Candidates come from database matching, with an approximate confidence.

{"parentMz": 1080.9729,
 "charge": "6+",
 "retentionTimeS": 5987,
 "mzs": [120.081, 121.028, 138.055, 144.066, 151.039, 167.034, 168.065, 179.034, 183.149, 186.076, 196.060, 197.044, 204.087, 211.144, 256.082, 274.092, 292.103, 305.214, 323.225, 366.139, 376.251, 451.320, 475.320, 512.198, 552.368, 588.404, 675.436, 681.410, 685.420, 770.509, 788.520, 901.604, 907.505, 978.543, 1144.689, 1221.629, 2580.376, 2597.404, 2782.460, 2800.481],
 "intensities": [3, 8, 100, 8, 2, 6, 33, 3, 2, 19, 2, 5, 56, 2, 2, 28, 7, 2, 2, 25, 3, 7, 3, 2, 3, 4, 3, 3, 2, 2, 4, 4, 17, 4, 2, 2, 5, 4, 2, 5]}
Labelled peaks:
451.320: y1 +K(tmtpro)
552.368: y2 +T
681.410: y3 +E
907.505: y5 +PE
978.543: y6 +A
1221.629: y8 +NE
376.251: b1 +(tmtpro)-A
475.320: b2 +V
588.404: b3 +I
675.436: b4 +S
788.520: b5 +L
901.604: b6 +L
1144.689: b8 +NE
770.509: b5-H2O
138.055: ox HexNAc fragment
144.066: ox HexNAc fragment
168.065: ox HexNAc-2H2O
186.076: ox HexNAc-H2O
204.087: ox HexNAc
274.092: ox NeuAc-H2O
292.103: ox NeuAc
366.139: ox HexHexNAc
512.198: ox HexHexNAcFuc
2597.404: Y0
2800.481: Y1
305.214: cleaved tag
Best candidate: (tmtpro)-AVISLLNETMNEAPEETK(tmtpro) plus an N-glycan near 3883 Da; its composition is open, 0.90

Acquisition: The sample was taken from Rattus norvegicus. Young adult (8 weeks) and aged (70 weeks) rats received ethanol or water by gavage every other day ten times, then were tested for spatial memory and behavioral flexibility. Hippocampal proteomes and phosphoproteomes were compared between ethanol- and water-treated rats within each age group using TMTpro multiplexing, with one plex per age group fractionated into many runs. Conditions of this sample: material: hippocampus; time: young adult (8 weeks old at start); tmt mix: ethanol gavage and water gavage rats; fraction: 19. Digestion enzyme: trypsin. Mass spectrometer: Q Exactive HF.